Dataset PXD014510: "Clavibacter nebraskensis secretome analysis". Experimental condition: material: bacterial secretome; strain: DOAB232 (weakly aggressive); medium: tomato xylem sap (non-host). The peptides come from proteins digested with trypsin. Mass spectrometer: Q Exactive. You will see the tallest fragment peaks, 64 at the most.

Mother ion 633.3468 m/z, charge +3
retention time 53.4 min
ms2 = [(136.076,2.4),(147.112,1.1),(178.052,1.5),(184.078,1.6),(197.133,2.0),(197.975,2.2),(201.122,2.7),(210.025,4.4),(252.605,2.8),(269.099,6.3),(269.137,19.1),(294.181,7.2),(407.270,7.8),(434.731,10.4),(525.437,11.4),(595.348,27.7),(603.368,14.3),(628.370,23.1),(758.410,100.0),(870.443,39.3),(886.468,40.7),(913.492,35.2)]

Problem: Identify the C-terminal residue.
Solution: It is lysine (K).

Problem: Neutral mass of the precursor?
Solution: 1897.019 Da; that is (m/z − 1.00728) times 3.

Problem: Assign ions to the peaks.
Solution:
y1: 147.112
y2: 294.181
y3: 407.270
y5: 595.348
y6: 758.410
y7: 886.468
b6: 628.370
b9: 913.492
y7-H2O++: 434.731
Imm-Y: 136.076

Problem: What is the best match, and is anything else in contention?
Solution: ASDKLILDGVQYSTIFK
Match confidence: high, 99%
Alternative assignments: none

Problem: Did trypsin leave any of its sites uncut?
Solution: 1 altogether: after K4.

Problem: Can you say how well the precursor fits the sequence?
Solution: Computed m/z 633.3472, giving -0.6 ppm error.

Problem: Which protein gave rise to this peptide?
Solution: Sugar ABC transporter, substrate-binding protein (CMN_00839, A0AAI8ZGW6), residues 291 to 307.

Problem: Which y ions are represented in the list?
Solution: y1, y2, y3, y5, y6 and y7.